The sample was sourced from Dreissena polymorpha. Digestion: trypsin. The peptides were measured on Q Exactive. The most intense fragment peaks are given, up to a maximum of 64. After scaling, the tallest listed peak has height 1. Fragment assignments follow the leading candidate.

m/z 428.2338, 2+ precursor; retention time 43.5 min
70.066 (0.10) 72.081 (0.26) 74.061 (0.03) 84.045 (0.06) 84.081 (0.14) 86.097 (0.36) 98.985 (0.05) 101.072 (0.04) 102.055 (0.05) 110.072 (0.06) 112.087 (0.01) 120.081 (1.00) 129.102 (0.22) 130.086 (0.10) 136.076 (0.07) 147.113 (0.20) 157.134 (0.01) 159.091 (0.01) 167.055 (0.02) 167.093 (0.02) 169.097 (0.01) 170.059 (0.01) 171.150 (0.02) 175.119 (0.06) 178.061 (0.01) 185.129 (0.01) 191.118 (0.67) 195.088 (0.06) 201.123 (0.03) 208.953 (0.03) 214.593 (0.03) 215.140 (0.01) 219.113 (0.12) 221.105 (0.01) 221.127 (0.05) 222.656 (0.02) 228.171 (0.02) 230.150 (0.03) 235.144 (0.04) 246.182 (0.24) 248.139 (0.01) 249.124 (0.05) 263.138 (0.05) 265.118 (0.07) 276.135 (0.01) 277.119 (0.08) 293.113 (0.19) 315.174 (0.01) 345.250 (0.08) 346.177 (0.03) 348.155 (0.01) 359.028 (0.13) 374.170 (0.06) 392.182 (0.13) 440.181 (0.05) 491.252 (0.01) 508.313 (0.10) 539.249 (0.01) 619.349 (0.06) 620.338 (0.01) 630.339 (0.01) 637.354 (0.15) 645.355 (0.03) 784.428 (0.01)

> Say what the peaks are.
147.113 y1
246.182 y2
345.250 y3
508.313 y4
637.354 y5
784.428 y6
219.113 b2
348.155 b3
129.102 y1-H2O
130.086 y1-NH3
228.171 y2-H2O
619.349 y5-H2O
191.118 a2
235.144 int. YV-CO
249.124 int. FE-CO
263.138 int. YV
265.118 int. EY-CO
277.119 int. FE
293.113 int. EY
374.170 int. EYV-H2O
392.182 int. EYV
440.181 int. FEY
491.252 int. EYVV
539.249 int. FEYV
72.081 Imm-V
84.045 Imm-E-H2O
84.081 Imm-K-NH3
102.055 Imm-E
120.081 Imm-F
136.076 Imm-Y

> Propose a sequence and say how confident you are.
AFEYVVK [0.99]